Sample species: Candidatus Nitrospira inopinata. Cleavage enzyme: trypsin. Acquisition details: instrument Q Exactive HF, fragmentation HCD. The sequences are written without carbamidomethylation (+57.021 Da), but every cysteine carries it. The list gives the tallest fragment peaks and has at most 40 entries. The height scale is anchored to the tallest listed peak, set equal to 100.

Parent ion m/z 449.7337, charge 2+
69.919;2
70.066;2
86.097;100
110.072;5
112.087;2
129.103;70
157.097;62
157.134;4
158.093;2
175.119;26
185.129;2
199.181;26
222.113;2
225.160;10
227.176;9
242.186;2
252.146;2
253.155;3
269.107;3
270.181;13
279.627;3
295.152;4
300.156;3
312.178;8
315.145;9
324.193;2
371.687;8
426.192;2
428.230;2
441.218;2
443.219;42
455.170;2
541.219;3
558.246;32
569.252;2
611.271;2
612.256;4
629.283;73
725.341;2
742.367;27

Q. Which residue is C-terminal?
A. R, arginine.

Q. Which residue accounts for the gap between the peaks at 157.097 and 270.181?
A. Subtraction gives 113.084, which matches the residue mass of leucine or isoleucine (L/I) (113.084).

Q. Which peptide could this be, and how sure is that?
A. [+43.0058]-LLADMHR
How sure: strong

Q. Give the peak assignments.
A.
175.119: y1
312.178: y2
443.219: y3
558.246: y4
279.627: y4++
629.283: y5
315.145: y5++
742.367: y6
371.687: y6++
157.097: b1
270.181: b2
158.093: y1-NH3
295.152: y2-NH3
426.192: y3-NH3
541.219: y4-NH3
611.271: y5-H2O
612.256: y5-NH3
725.341: y6-NH3
129.103: a1
242.186: a2
441.218: precursor-NH3++
157.134: internal LA-CO
185.129: internal LA
269.107: internal MH
300.156: internal LAD
455.170: internal ADMH
86.097: immonium L/I
110.072: immonium H
112.087: immonium R-NH3

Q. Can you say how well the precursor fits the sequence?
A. Calculation gives m/z 449.7318, hence an error of +4.2 ppm.

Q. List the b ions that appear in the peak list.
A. b1 and b2.

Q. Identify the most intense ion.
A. m/z 86.097: immonium L/I, the immonium ion of leucine or isoleucine.